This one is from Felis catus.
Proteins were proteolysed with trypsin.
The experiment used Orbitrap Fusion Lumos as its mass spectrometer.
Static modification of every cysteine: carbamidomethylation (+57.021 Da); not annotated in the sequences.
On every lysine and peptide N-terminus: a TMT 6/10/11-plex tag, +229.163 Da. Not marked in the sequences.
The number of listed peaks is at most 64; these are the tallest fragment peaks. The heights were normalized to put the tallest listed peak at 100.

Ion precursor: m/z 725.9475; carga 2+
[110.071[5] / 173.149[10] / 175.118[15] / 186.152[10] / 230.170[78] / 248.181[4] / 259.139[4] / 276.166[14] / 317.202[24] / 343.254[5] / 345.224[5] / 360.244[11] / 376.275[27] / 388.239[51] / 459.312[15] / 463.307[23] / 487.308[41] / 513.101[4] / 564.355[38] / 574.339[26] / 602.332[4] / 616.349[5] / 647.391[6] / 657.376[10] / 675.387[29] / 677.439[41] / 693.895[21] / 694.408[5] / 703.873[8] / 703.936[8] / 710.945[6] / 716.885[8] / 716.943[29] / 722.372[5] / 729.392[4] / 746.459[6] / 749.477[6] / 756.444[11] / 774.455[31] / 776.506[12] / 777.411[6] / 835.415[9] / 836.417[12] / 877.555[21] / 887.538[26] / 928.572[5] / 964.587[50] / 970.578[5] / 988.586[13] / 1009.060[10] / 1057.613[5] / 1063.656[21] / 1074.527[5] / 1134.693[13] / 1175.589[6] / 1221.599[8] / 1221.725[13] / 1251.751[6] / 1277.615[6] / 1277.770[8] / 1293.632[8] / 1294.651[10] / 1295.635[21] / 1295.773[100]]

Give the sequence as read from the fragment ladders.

The 2+ precursor at m/z 725.9475 corresponds to a neutral mass of 1449.880 Da.

y ladder from the C-terminus, baseline water + proton = 19.018:
y1 376.275: +357.257 = K(+229.16)
y2 463.307: +87.032 = S
y3 564.355: +101.048 = T
y4 677.439: +113.084 = L/I
y5 776.506: +99.067 = V
y6 877.555: +101.049 = T
y7 964.587: +87.032 = S
y8 1063.656: +99.069 = V
y9 1134.693: +71.037 = A
The whole peptide (MH+) lies 316.19 above the last y ion, matching S with the terminal +229.16

The b series goes from the N-terminus, and its starting value is a proton (1.007):
b1 317.202: +316.195 = S with the terminal +229.16
b2 388.239: +71.037 = A
b3 487.308: +99.069 = V
b4 574.339: +87.031 = S
b5 675.387: +101.048 = T
b6 774.455: +99.068 = V
b7 887.538: +113.083 = L/I
b8 988.586: +101.048 = T
Subtract the last b ion from the whole peptide (MH+, less water): 444.29 = a gap that could be K(+229.16) + S

Answer: the peptide is SAVSTVLTSK, with calculated mass 1449.881 Da. Note that the steps do not separate L from I.

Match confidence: 99%
Explained peaks:
mz,ion
230.17,cleaved tag
388.24,b2
964.59,y7
677.44,y4
487.31,b3
564.36,y3
774.46,b6
675.39,b5
716.94,p-H2O++
376.28,y1
574.34,b4
887.54,b7
317.20,b1
463.31,y2
1063.66,y8
877.56,y6
459.31,a3
1134.69,y9
988.59,b8
776.51,y5
360.24,a2
756.44,b6-H2O
657.38,b5-H2O
746.46,a6
647.39,a5
970.58,b8-H2O
1057.61,b9-H2O